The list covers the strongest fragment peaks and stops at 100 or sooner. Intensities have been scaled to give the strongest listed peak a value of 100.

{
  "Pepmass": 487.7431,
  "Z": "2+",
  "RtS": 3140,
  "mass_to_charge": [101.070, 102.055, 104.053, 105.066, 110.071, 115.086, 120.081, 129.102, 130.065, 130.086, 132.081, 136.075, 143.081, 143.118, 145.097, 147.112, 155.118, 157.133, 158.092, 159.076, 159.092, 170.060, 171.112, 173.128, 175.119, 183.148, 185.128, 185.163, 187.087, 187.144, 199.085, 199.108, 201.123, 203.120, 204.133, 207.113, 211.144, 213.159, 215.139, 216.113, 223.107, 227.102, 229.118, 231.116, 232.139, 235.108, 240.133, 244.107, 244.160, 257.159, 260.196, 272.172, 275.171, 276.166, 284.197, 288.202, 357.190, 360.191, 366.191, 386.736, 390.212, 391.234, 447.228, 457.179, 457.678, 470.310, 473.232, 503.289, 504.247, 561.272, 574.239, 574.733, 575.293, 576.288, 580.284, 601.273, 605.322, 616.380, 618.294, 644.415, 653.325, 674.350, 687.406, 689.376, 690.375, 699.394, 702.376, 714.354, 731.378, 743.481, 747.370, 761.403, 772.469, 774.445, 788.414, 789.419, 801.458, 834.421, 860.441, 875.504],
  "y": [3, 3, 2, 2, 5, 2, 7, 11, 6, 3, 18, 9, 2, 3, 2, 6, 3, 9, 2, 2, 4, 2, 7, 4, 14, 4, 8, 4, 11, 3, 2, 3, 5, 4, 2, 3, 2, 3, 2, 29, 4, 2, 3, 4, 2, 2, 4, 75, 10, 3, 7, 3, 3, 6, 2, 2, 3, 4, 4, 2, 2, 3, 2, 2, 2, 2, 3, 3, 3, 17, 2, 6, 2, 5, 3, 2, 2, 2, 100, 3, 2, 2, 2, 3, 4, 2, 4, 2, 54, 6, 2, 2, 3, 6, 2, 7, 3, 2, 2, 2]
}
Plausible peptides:
- GWLGGGNTGR (confident, 99%)
Modified residues: none; Molecular formula: C41H63N15O13; Precursor error: -1.4 ppm; Intensity explained: 51%; Backbone bonds with an ion: 7 of 9; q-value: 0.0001
Fragment matches:
  175.119 y1
  232.139 y2
  447.228 y4
  504.247 y5
  561.272 y6
  618.294 y7
  731.378 y8
  366.191 y8²⁺
  244.107 b2
  357.190 b3
  158.092 y1-NH3
  601.273 y7-NH3
  714.354 y8-NH3
  216.113 a2
  143.118 internal LG-CO
  159.076 internal TG
  171.112 internal LG
  159.092 immonium W

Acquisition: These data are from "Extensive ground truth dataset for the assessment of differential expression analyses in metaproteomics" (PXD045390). The protein sample was treated with trypsin for digestion. Data were collected with HCD fragmentation on Orbitrap Exploris 480.